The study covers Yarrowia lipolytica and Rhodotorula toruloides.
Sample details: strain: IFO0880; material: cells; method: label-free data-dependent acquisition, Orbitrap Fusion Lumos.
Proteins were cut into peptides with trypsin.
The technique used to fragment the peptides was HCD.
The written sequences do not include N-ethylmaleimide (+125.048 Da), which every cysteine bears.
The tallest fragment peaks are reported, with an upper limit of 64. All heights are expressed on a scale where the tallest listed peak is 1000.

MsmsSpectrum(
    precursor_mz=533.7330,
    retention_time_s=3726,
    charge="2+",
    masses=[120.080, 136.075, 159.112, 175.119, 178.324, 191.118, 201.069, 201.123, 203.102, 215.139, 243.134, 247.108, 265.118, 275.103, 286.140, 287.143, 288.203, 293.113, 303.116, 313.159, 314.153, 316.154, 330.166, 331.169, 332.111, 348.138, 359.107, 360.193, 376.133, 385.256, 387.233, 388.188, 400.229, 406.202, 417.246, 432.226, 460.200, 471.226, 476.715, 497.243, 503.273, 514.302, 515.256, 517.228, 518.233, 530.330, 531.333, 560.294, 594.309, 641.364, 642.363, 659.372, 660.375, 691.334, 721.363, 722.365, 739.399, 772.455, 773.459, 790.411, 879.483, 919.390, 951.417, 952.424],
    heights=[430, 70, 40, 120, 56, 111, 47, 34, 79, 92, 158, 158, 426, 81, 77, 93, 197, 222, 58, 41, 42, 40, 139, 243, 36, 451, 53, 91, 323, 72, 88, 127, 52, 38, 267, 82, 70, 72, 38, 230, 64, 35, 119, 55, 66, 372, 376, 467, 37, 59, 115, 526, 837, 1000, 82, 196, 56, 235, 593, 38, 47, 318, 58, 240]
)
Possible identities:
  FCMGAAWR [98%]
Modifications: only the fixed ones
Precursor mass error: -0.9 ppm
Share of listed intensity explained: 29%
Peaks accounted for: 175.119 -> y(1) | 503.273 -> y(4) | 560.294 -> y(5) | 691.334 -> y(6) | 919.390 -> y(7) | 460.200 -> y(7)(2+) | 376.133 -> b(2) | 348.138 -> a(2) | 120.080 -> imm. F
Probably co-isolated: EYIELELR [z=2] - 288.203 -> y(2) | 293.113 -> b(2) | 417.246 -> y(3) | 530.330 -> y(4) | 659.372 -> y(5) | 772.455 -> y(6)